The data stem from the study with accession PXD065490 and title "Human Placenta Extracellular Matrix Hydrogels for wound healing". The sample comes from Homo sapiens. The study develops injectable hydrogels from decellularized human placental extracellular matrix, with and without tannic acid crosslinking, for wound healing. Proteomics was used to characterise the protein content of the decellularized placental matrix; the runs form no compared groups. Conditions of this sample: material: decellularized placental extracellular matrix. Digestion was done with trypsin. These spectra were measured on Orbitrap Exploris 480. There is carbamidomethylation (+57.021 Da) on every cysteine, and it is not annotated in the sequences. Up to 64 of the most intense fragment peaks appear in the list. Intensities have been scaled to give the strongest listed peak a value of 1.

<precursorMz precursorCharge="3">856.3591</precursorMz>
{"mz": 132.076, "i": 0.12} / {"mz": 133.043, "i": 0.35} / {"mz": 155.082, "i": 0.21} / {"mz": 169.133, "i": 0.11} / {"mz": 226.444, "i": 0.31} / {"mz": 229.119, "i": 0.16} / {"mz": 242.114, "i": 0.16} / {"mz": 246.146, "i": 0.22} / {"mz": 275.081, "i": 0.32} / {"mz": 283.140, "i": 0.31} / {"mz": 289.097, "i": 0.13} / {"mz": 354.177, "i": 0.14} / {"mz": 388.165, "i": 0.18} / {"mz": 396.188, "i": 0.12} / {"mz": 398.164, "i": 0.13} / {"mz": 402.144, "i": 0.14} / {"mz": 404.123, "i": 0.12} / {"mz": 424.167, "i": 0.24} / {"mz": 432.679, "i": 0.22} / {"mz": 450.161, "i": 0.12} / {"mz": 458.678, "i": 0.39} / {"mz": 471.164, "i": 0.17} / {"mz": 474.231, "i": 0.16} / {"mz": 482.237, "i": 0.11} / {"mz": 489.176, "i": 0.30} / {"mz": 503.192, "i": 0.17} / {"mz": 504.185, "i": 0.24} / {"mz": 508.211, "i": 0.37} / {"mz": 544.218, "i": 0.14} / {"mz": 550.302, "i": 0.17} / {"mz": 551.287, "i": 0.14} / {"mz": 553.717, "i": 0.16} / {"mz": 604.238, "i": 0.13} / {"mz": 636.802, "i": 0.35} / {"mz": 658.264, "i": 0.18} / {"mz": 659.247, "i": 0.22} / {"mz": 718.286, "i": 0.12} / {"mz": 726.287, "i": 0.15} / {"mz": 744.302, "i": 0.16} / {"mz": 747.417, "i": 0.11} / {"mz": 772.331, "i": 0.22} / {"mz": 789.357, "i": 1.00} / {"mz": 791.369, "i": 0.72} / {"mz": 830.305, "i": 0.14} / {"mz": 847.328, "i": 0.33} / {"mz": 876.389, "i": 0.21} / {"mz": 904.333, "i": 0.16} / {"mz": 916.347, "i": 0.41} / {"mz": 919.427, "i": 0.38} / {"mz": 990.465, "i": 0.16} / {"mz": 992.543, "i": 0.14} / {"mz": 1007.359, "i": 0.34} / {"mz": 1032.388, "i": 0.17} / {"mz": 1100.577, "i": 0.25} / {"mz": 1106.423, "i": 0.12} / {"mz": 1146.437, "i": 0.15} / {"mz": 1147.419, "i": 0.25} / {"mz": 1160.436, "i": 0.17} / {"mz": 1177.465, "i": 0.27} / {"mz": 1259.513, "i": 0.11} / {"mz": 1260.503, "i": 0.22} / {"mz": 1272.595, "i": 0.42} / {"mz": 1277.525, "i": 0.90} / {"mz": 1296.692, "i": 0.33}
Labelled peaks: 246.146 = y2 +NL, 789.357 = y7, 876.389 = y8 +S, 1277.525 = y12, 275.081 = b2 +NC, 388.165 = b3 +I, 503.192 = b4 +D, 604.238 = b5 +T, 718.286 = b6 +N, 847.328 = b7 +E, 1007.359 = b8 +C, 1106.423 = b9 +V, 1177.465 = b10 +A, 229.119 = y2-17, 772.331 = y7-17, 1259.513 = y12-18, 1260.503 = y12-17, 830.305 = b7-17, 1160.436 = b10-17, 242.114 = internal PGS, 402.144 = internal PGSC, 404.123 = internal NEC, 489.176 = internal PGSCS, 504.185 = internal TCQN, 544.218 = internal PGTCQ, 658.264 = internal PGTCQN, 133.043 = imm. C(cam)
Best candidate: NCIDTNECVALPGSCSPGTCQNL [almost certain]
Calculated mass: 2566.0556 Da | Bonds covered: 13 of 22 | From protein: Fibrillin-2 (FBN2, P35556) | Protein positions: 2013-2035 | Observed mass: 2566.055 Da